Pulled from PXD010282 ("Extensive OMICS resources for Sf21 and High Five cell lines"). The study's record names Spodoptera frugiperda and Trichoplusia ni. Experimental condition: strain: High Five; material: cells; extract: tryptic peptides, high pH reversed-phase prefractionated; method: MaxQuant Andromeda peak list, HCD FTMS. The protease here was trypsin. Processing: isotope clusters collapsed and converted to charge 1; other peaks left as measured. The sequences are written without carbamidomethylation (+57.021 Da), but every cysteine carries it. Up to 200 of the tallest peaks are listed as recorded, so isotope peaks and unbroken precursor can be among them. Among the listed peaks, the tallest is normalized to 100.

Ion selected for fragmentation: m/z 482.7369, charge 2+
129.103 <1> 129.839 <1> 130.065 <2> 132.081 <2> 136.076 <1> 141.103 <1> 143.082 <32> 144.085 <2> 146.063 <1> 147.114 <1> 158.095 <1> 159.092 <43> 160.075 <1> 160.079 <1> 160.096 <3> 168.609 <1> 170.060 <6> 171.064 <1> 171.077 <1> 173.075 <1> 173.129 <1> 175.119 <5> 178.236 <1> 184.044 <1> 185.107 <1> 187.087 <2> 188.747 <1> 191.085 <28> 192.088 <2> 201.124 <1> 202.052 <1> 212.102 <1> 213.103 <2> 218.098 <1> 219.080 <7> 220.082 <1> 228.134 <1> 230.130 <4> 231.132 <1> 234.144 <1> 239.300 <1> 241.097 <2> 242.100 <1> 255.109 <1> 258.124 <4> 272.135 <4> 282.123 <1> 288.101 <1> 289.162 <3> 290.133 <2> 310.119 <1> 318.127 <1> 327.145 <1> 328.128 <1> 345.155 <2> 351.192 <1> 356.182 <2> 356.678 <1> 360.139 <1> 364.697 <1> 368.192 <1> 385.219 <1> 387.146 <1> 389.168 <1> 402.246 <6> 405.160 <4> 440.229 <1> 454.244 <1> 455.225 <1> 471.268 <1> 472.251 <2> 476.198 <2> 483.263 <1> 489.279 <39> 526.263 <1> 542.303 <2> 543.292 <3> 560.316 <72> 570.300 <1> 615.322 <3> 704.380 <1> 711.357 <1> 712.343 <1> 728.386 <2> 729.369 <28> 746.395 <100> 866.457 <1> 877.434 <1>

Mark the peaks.
746.395,y6
560.316,y5
159.092,immonium W
489.279,y4
191.085,a2
729.369,y6-17
219.080,b2
402.246,y3
175.119,y1
405.160,b3
230.130,int(WA-28)
258.124,int(WA)
272.135,y2-17
160.096,immonium W M+1
543.292,y5-17
289.162,y2
290.133,int(MW-28)
472.251,y4-17
542.303,y5-18
728.386,y6-18
192.088,a2 M+1
476.198,b4
345.155,int(WAS)
385.219,y3-17
318.127,int(MW)
158.095,y1-17
327.145,int(WAS-18)
471.268,y4-18
877.434,y7
201.124,int(SL)
364.697,y6-18^2
220.082,b2 M+1
228.134,int(LN)
173.129,int(SL-28)
231.132,int(WA-28) M+1
387.146,b3-18

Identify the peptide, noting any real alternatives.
{"SMWASLNR": "99%"}

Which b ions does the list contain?
b2, b3 and b4.

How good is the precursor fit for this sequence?
-0.4 ppm, based on a calculated m/z of 482.7371.